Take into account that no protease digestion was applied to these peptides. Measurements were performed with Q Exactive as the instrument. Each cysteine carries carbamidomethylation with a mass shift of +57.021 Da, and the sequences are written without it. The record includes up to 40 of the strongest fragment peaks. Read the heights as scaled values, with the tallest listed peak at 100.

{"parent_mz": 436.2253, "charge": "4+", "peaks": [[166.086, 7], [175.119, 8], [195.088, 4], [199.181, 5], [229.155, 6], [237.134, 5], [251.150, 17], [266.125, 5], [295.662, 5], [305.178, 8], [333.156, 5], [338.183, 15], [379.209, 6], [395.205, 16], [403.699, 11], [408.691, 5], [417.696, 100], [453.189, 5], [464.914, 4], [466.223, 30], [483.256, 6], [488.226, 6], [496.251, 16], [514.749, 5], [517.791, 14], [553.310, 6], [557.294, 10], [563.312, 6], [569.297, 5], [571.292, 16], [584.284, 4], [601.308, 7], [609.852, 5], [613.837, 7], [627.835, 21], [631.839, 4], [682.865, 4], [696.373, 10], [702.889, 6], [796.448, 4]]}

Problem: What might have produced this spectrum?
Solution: EDRRYNPPIIHQGF - very high, 99%

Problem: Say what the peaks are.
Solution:
- y1, 166.09
- y4, 488.23
- y5, 601.31
- b6++, 417.70
- b7++, 466.22
- b8++, 514.75
- b9++, 571.29
- b10++, 627.84
- y3-H2O, 333.16
- y5-NH3, 584.28
- b6-H2O++, 408.69
- int IH, 251.15
- int HQ, 266.13
- int IHQ, 379.21

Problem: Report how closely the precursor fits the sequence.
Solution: Theory gives m/z 436.2247; the error is then +1.4 ppm.

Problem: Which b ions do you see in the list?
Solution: b6, b7, b8, b9 and b10.